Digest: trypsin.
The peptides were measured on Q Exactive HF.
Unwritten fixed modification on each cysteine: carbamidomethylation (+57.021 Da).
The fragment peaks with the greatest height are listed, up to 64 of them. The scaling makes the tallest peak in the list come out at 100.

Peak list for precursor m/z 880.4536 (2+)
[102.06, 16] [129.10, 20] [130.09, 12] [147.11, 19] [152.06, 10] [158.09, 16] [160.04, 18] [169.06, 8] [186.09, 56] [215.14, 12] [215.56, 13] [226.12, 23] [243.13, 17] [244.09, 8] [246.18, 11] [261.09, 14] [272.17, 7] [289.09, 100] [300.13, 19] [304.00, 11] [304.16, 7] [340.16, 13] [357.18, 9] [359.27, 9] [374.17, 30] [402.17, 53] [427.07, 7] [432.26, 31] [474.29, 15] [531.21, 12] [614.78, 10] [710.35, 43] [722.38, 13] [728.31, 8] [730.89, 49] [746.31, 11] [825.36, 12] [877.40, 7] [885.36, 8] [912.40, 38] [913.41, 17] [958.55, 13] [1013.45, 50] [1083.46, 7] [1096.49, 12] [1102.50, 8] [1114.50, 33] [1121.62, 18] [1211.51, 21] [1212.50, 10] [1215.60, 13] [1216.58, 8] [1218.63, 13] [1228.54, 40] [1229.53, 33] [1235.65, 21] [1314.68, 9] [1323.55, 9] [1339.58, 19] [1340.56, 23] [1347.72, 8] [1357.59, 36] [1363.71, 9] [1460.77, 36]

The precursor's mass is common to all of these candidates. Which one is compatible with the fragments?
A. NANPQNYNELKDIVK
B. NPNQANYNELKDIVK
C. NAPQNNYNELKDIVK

NANPQNYNELKDIVK, choice A. b and y ions matched: 12 for A, 7 for B and 8 for C.

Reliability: near certain, 99%
Assigned peaks:
- 186.09: b2
- 730.89: y12++
- 1460.77: y12
- 1235.65: y10
- 129.10: y1-H2O
- 300.13: b3
- 147.11: y1
- 1121.62: y9
- 102.06: immonium E
- 158.09: a2
- 474.29: y4
- 1218.63: y10-NH3
- 340.16: internal NPQ
- 958.55: y8
- 722.38: y12-NH3++
- 130.09: y1-NH3
- 246.18: y2
- 746.31: internal PQNYNE
- 357.18: internal NEL
- 359.27: y3
- 1363.71: y11
- 169.06: b2-NH3